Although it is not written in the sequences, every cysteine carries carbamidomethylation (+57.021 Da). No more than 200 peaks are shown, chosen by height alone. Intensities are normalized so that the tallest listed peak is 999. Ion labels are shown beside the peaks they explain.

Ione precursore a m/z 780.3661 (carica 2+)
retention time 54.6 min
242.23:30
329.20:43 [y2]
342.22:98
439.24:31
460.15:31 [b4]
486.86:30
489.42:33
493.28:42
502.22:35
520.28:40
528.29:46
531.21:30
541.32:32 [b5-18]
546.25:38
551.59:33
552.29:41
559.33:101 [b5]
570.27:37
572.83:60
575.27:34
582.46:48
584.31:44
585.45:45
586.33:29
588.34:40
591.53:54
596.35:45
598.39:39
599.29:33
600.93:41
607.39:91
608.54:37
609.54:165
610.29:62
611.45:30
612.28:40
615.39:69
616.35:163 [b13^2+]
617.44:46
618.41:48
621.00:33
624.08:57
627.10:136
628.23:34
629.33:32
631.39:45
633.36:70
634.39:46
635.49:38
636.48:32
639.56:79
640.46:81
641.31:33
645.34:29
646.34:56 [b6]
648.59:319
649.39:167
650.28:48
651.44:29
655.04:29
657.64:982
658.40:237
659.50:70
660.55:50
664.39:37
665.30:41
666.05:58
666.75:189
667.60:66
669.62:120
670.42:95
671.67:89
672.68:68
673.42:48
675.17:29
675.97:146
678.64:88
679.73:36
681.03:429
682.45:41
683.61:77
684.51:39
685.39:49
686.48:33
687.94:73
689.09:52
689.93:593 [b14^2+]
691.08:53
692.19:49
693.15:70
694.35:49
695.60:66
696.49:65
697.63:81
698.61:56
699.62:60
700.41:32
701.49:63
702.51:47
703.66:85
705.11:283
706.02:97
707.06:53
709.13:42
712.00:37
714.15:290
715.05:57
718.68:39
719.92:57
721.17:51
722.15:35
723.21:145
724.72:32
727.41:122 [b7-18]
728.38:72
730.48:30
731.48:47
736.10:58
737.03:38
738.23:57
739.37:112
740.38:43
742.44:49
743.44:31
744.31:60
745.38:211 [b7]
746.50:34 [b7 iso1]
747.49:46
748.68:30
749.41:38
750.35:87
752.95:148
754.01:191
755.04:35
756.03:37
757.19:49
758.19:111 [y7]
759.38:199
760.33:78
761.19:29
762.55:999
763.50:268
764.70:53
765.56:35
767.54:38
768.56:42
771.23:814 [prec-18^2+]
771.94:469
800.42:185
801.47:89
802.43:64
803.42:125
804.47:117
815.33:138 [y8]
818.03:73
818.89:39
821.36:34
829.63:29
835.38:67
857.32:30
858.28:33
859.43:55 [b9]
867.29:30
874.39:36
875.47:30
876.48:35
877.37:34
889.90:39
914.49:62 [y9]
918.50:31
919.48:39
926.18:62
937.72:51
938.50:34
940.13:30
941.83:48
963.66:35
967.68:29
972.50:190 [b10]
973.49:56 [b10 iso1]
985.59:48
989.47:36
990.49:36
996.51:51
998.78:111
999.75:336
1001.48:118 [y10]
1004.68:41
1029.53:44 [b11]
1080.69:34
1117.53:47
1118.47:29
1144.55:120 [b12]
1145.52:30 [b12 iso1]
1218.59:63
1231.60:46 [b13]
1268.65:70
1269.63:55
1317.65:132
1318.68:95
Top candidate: GQHHVSVGGLGDSFY 0.99
Mods: none; Monoisotopic mass: 1558.7165 Da; Precursor mass error: +0.8 ppm; Matched intensity: 18%; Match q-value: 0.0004; Protein match: Mannosyl-oligosaccharide 1,2-alpha-mannosidase IA (MAN1A1, P33908); Measured neutral mass: 1558.718 Da

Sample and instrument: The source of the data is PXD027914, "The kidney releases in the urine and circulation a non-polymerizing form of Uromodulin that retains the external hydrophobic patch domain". Organism of origin: Homo sapiens. Sample details: method: Orbitrap Fusion Lumos, chymotrypsin digest, CID. Proteolysis: chymotrypsin. Precursor fragmentation: CID. Low-resolution MS/MS; allow 0.5 m/z on fragment masses.